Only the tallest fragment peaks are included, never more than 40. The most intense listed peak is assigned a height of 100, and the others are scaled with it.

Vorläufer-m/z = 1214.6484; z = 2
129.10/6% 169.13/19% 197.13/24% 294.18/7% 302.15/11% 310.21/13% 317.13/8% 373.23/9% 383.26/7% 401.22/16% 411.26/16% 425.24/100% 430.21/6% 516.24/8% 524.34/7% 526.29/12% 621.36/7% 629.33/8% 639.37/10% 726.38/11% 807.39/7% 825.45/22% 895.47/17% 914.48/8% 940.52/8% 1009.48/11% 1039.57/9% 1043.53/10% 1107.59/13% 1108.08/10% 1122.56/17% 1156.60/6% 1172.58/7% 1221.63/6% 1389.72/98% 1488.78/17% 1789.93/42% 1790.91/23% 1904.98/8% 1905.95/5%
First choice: ITPVLDPGFVPAVLW(+15.99)NQAFEAK
Reliability: weak
Assigned peaks:
ion	m/z
y7	807.39
y8	1009.48
y9	1122.56
y10	1221.63
y12	1389.72
y13	1488.78
y16	1789.93
y16 2+	895.47
y20 2+	1107.59
b4	411.26
b5	524.34
b6	639.37
b9	940.52
b10	1039.57
y1-H2O	129.10
b2-H2O	197.13
b3-H2O	294.18
b6-H2O	621.36
a4	383.26
internal PGF	302.15
internal PVL	310.21
internal PGFV	401.22
internal PVLD	425.24
internal LW(+15.99)N	430.21

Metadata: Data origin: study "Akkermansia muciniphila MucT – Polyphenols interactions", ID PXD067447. Sample: Akkermansia muciniphila ATCC BAA-835. Experimental condition: strain: MucT (ATCC BAA-835); material: cells; medium: basal medium; treatment: vehicle control; time: 21 h. Protein cleavage by trypsin. Mass spectrometer: Orbitrap Exploris 480. Fragmentation method: HCD.